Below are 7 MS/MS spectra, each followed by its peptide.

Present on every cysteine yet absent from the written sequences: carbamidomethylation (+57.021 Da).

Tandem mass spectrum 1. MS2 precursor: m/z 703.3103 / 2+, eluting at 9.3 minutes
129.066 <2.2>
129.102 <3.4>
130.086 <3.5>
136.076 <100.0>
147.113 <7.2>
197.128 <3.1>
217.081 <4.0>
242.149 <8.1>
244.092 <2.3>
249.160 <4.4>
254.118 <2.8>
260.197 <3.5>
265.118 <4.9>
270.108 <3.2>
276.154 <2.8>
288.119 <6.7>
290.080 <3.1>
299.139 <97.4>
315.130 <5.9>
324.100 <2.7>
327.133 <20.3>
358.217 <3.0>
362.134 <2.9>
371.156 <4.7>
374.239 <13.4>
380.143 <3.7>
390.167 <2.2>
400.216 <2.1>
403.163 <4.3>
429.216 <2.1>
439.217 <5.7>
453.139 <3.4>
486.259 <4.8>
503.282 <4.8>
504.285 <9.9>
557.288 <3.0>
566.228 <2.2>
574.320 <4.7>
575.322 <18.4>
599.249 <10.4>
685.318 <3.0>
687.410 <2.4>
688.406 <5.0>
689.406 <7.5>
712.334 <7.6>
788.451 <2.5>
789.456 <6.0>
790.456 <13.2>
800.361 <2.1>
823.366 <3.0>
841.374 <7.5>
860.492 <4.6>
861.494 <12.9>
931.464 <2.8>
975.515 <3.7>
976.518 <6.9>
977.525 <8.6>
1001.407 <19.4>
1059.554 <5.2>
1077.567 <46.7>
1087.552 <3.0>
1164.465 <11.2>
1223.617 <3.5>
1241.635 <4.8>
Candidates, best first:
- GALYCELCYEK | 0.99
Fragment matches:
m/z 129.066: b2
m/z 129.102: y1-H2O
m/z 130.086: y1-NH3
m/z 136.076: Y immonium
m/z 147.113: y1
m/z 242.149: b3
m/z 276.154: y2
m/z 403.163: internal-CEL
m/z 439.217: y3
m/z 453.139: internal-YCE
m/z 566.228: internal-LYCE
m/z 599.249: y4
m/z 712.334: y5
m/z 823.366: y6-H2O
m/z 841.374: y6
m/z 1001.407: y7
m/z 1164.465: y8

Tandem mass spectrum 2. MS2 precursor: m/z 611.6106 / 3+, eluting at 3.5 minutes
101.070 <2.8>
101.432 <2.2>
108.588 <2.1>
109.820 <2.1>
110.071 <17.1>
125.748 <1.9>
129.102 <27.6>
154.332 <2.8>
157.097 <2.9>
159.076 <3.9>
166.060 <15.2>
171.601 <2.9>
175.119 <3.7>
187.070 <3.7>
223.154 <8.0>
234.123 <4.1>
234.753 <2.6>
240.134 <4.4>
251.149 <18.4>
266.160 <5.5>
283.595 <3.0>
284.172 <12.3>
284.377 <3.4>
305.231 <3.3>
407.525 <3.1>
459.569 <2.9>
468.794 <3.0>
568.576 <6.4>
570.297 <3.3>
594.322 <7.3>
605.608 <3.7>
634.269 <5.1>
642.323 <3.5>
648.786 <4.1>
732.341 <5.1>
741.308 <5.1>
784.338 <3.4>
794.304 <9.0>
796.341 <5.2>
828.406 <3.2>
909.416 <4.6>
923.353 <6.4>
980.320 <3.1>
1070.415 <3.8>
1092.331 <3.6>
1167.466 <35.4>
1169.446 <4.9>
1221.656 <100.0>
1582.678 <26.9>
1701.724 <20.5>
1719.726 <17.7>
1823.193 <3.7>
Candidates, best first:
- IHTGEKPFECNQCGR | 0.99
Fragment matches:
m/z 101.070: Q immonium
m/z 110.071: H immonium
m/z 159.076: internal-TG
m/z 175.119: y1
m/z 187.070: internal-GE
m/z 223.154: a2
m/z 251.149: b2
m/z 605.608: precursor-H2O^3
m/z 634.269: y5
m/z 648.786: b11-NH3^2
m/z 741.308: y12^2
m/z 794.304: y6
m/z 923.353: y7
m/z 1070.415: y8
m/z 1167.466: y9
m/z 1582.678: y13
m/z 1701.724: y14-H2O
m/z 1719.726: y14

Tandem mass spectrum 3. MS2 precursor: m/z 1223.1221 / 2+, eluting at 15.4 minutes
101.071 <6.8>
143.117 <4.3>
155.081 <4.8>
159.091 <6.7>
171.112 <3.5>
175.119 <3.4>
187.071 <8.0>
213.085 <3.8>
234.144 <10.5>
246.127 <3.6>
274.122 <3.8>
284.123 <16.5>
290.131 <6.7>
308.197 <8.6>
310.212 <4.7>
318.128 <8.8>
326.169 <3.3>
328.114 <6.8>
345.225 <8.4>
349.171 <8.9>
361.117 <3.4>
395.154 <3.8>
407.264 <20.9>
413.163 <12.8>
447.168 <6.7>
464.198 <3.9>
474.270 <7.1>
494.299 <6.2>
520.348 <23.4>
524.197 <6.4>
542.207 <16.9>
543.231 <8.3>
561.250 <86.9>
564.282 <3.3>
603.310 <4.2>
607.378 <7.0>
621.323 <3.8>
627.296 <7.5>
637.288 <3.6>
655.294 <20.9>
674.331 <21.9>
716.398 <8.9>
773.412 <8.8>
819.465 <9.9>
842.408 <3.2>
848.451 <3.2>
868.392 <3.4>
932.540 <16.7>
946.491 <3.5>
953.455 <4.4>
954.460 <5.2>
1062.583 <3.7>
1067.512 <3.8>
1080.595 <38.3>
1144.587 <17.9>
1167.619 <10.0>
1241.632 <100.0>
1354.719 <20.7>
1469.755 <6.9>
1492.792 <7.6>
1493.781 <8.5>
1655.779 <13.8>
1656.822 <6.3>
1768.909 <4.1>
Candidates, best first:
- GLQPGEEELPDISPPIVIPDDSK | 0.90
Fragment matches:
m/z 101.071: Q immonium
m/z 143.117: a2
m/z 171.112: b2
m/z 234.144: y2
m/z 284.123: internal-PGE
m/z 308.197: internal-PPI
m/z 310.212: internal-PIV
m/z 326.169: internal-LPD
m/z 328.114: internal-PDD
m/z 349.171: y3
m/z 407.264: internal-PPIV
m/z 413.163: internal-PGEE
m/z 447.168: y4-NH3
m/z 464.198: y4
m/z 520.348: internal-PPIVI
m/z 542.207: internal-PGEEE
m/z 543.231: y5-H2O
m/z 561.250: y5
m/z 564.282: b6-H2O
m/z 655.294: internal-PGEEEL
m/z 674.331: y6
m/z 773.412: y7
m/z 953.455: b9
m/z 954.460: b9 isotope
m/z 1062.583: y10-H2O
m/z 1080.595: y10
m/z 1167.619: y11
m/z 1492.792: y14

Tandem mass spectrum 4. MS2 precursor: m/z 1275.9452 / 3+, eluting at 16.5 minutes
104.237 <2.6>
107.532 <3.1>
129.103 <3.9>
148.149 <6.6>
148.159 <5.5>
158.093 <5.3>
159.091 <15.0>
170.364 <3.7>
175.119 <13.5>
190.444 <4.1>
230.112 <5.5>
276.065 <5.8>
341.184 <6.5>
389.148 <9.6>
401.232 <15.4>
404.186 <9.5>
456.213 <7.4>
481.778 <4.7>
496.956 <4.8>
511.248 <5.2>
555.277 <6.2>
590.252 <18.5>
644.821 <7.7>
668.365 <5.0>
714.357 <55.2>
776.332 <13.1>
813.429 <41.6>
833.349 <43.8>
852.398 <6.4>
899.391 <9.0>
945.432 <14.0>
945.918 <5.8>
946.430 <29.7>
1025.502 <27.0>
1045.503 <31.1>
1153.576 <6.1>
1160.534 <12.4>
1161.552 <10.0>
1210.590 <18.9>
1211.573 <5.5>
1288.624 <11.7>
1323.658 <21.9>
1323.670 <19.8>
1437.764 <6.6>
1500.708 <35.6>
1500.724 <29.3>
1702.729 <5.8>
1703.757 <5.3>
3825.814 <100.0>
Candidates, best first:
- IMRPTDVPDQGLLCDLLWSDPDKDVLGWGENDR | 0.99
Fragment matches:
m/z 158.093: y1-NH3
m/z 159.091: W immonium
m/z 175.119: y1
m/z 276.065: internal-CD
m/z 341.184: internal-PDK
m/z 389.148: internal-LCD
m/z 401.232: b3
m/z 404.186: y3
m/z 511.248: internal-PDQGL
m/z 555.277: internal-PDKDV
m/z 590.252: y5
m/z 644.821: y11^2
m/z 668.365: internal-PDKDVL
m/z 714.357: b6
m/z 776.332: y6
m/z 813.429: b7
m/z 833.349: y7
m/z 946.430: y8
m/z 1025.502: b9
m/z 1045.503: y9
m/z 1153.576: b10
m/z 1160.534: y10
m/z 1210.590: b11
m/z 1288.624: y11
m/z 1323.670: b12
m/z 1500.708: y13
m/z 3825.814: precursor

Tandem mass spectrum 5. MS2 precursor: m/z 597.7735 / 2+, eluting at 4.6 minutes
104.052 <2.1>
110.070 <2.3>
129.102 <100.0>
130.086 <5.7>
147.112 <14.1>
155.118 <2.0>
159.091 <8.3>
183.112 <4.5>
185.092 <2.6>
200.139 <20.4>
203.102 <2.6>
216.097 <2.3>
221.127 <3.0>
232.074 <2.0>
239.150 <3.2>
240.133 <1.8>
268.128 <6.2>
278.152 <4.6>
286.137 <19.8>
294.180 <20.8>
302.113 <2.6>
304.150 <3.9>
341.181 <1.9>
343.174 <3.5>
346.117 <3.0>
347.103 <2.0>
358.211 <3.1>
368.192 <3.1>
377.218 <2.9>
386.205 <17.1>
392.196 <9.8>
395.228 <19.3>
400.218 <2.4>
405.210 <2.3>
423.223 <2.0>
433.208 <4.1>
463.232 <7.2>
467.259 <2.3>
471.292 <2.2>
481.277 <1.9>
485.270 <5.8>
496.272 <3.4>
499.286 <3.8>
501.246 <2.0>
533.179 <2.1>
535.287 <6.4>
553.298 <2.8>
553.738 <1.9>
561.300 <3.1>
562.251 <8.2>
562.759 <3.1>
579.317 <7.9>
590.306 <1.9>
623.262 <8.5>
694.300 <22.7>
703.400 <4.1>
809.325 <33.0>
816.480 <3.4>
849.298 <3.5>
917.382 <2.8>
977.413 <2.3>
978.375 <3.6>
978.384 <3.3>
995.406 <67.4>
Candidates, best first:
- AKWDACANMK | 0.99
Fragment matches:
m/z 104.052: M immonium
m/z 129.102: y1-H2O
m/z 130.086: y1-NH3
m/z 147.112: y1
m/z 159.091: W immonium
m/z 183.112: b2-NH3
m/z 200.139: b2
m/z 232.074: internal-AC
m/z 278.152: y2
m/z 302.113: internal-WD
m/z 346.117: internal-CAN
m/z 347.103: internal-DAC
m/z 392.196: y3
m/z 463.232: y4
m/z 501.246: b4
m/z 533.179: internal-WDAC
m/z 553.738: y9-NH3^2
m/z 562.251: y9^2
m/z 623.262: y5
m/z 694.300: y6
m/z 809.325: y7
m/z 978.384: y8-NH3
m/z 995.406: y8

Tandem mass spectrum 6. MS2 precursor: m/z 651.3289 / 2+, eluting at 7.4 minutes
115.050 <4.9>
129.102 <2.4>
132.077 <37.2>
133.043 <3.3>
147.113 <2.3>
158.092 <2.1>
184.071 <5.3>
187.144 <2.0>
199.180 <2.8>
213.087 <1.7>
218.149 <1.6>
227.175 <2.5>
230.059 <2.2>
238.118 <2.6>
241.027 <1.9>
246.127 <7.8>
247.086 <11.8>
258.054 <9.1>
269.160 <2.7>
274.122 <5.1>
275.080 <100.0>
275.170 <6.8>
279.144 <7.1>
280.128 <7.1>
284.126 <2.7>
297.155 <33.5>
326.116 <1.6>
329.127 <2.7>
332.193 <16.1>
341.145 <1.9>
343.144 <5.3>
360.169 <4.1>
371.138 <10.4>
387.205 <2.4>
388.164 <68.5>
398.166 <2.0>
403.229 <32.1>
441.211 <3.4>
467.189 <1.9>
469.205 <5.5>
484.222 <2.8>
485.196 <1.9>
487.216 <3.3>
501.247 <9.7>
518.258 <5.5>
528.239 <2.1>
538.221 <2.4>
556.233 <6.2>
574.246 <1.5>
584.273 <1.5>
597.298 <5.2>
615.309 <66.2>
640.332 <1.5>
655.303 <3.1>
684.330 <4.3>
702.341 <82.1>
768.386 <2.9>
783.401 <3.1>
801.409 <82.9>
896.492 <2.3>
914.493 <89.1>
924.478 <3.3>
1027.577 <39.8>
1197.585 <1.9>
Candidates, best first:
- NCIIVSPDAGGAK | 0.99
Fragment matches:
m/z 115.050: internal-GG
m/z 129.102: y1-H2O
m/z 133.043: C(cam) immonium
m/z 147.113: y1
m/z 199.180: internal-II-CO
m/z 213.087: internal-PD
m/z 218.149: y2
m/z 227.175: internal-II
m/z 246.127: internal-CI-CO
m/z 247.086: a2
m/z 258.054: b2-NH3
m/z 274.122: internal-CI
m/z 275.080: b2
m/z 275.170: y3
m/z 284.126: internal-PDA
m/z 332.193: y4
m/z 341.145: internal-PDAG
m/z 360.169: a3
m/z 371.138: b3-NH3
m/z 387.205: internal-CII
m/z 388.164: b3
m/z 398.166: internal-PDAGG
m/z 403.229: y5
m/z 469.205: internal-PDAGGA
m/z 484.222: b4-NH3
m/z 501.247: b4
m/z 518.258: y6
m/z 597.298: y7-H2O
m/z 615.309: y7
m/z 684.330: y8-H2O
m/z 702.341: y8
m/z 783.401: y9-H2O
m/z 801.409: y9
m/z 914.493: y10
m/z 1027.577: y11

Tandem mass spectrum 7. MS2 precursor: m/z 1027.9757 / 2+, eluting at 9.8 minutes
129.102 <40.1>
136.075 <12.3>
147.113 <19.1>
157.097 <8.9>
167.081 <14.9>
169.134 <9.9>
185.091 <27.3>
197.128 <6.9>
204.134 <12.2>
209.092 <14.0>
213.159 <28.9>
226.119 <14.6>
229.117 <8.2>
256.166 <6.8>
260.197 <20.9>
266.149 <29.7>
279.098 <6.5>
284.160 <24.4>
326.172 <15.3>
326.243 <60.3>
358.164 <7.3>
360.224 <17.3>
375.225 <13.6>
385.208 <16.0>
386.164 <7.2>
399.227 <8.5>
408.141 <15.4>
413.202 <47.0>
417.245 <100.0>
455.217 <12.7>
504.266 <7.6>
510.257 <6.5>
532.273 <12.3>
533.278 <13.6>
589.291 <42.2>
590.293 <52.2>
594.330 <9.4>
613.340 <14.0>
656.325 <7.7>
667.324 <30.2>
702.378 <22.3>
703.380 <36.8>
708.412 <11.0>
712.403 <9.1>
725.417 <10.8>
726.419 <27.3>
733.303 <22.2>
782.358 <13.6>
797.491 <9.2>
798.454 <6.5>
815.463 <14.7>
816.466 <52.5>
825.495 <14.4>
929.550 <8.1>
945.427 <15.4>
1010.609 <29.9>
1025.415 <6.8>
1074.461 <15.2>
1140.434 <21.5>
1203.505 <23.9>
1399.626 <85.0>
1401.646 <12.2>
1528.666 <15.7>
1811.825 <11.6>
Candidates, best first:
- DKPSVEPVEEYDYEDLK | 0.99
Fragment matches:
m/z 129.102: y1-H2O
m/z 136.075: Y immonium
m/z 147.113: y1
m/z 226.119: b2-H2O
m/z 260.197: y2
m/z 266.149: internal-PSV-H2O
m/z 284.160: internal-PSV
m/z 326.172: internal-VEP
m/z 375.225: y3
m/z 408.141: internal-EYD
m/z 413.202: internal-PSVE
m/z 504.266: y4
m/z 510.257: b5-NH3
m/z 656.325: b6
m/z 667.324: y5
m/z 733.303: internal-PVEEYD
m/z 782.358: y6
m/z 945.427: y7
m/z 1074.461: y8
m/z 1203.505: y9
m/z 1399.626: y11
m/z 1528.666: y12
m/z 1811.825: y15

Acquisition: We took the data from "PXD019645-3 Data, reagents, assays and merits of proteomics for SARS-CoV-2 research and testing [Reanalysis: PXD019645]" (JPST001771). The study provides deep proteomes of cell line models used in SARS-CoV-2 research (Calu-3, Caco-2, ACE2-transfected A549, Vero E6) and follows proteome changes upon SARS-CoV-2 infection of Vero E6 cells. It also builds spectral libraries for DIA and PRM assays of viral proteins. Protease used: trypsin. Measurements were performed with Orbitrap Fusion Lumos as the instrument.